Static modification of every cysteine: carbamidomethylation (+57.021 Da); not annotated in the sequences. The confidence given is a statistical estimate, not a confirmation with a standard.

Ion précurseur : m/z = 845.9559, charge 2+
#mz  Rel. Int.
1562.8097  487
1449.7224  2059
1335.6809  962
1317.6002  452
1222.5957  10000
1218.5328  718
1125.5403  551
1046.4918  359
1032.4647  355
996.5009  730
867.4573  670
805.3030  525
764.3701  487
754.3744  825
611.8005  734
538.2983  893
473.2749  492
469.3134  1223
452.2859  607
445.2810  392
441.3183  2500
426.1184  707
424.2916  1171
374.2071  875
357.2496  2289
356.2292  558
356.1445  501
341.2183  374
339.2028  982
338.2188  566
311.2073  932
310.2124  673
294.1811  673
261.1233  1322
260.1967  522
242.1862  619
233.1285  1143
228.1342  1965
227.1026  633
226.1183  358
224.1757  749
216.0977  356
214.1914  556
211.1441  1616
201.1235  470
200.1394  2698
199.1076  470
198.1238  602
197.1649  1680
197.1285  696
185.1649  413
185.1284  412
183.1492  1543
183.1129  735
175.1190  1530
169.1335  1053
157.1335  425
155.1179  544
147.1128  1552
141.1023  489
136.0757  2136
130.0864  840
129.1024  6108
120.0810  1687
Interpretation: KINLPEEISESIYR
ID confidence: near certain
Modifications: none | Chemical formula: C75H123N19O25 | Theoretical neutral mass: 1689.8938 Da | Precursor error: +2.1 ppm | Cleavages seen: 10 of 13 | Protein: Protein HflC (hflC, B6EMQ4) | Protein positions: 173-186 | Measured neutral mass: 1689.897 Da
Fragment assignments: y10 = 1222.5957 | a4 = 441.3183 | immonium Y = 136.0757 | y12 = 1449.7224 | y1 = 175.1190 | b4 = 469.3134 | b3-NH3 = 339.2028 | y11 = 1335.6809 | y4 = 538.2983 | y6 = 754.3744 | b2-H2O = 224.1757 | y10²⁺ = 611.8005 | y8 = 996.5009 | y7 = 867.4573 | b2 = 242.1862 | b4-NH3 = 452.2859 | b3-H2O = 338.2188 | b3 = 356.2292 | a2 = 214.1914 | y9 = 1125.5403 | int. PEE = 356.1445 | y13 = 1562.8097 | int. INL = 341.2183

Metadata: The sample was taken from Aliivibrio salmonicida LFI1238. The study tests whether the fish pathogen Aliivibrio salmonicida LFI1238 can degrade and use chitin despite gene decay in its chitinolytic pathway. Proteomics was done on cultures grown on beta-chitin as the sole carbon source, split into supernatant, cell pellet and substrate-bound fractions, to detect the chitinase and lytic polysaccharide monooxygenases. The sample: strain: LFI1238; medium: minimal medium with 1% beta-chitin as sole carbon source; time: mid-exponential phase. Enzymatic digestion was performed using trypsin. Acquisition details: instrument Q Exactive, fragmentation HCD.